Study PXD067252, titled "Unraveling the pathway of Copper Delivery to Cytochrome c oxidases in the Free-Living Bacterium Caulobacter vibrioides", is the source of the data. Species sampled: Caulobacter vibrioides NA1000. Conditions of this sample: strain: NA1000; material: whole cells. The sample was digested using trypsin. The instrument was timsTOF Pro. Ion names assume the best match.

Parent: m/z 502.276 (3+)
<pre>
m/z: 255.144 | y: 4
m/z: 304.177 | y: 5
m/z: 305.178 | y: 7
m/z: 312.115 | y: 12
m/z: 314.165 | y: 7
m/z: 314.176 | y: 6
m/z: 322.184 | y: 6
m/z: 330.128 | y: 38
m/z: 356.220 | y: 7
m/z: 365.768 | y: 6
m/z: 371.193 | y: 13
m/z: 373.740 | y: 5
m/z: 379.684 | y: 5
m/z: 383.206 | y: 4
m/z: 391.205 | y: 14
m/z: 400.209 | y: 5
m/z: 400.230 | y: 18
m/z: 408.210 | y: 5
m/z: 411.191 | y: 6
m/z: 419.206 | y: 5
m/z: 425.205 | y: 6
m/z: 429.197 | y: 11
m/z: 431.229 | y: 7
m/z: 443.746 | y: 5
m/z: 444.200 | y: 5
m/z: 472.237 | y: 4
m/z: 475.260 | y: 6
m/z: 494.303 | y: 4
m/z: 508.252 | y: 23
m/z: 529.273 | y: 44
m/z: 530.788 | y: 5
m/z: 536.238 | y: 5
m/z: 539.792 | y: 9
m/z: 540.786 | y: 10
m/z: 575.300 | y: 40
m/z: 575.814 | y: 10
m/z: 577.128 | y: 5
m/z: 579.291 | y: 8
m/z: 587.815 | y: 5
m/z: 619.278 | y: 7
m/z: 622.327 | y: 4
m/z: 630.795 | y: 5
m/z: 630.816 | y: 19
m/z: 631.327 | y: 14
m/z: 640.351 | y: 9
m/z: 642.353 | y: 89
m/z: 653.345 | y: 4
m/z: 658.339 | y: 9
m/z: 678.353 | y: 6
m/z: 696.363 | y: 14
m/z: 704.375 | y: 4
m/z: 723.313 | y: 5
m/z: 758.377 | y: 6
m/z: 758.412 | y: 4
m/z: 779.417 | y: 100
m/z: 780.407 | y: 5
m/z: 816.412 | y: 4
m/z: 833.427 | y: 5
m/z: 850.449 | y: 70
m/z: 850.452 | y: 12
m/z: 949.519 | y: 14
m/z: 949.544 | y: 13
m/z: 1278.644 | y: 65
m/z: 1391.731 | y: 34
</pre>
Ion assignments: 255.14 [y(2)-NH3]; 330.13 [internal EAE]; 356.22 [b(3)]; 371.19 [internal LEQ]; 383.21 [y(3)-NH3]; 400.23 [y(3)]; 429.20 [internal EAEV]; 475.26 [y(8)++]; 508.25 [internal HLEQ]; 529.27 [y(4)]; 530.79 [y(9)-H2O++]; 539.79 [y(9)++]; 575.30 [y(10)++]; 630.82 [y(11)-H2O++]; 642.35 [y(5)]; 696.36 [y(12)++]; 779.42 [y(6)]; 833.43 [y(7)-NH3]; 850.45 [y(7)]; 949.52 [y(8)]; 1278.64 [y(11)]; 1391.73 [y(12)]
Matches:
  LLEAEVAHLEQPR 99%
Formula: C66H109N19O21
Matched intensity: 63%
Source protein: Cell division protein FtsL (ftsL, A0A0H3CB25)
Position in protein: 62-74
Species: Caulobacter vibrioides
Precursor neutral mass: 1503.806 Da
Residues the ladder does not order: Q11-R13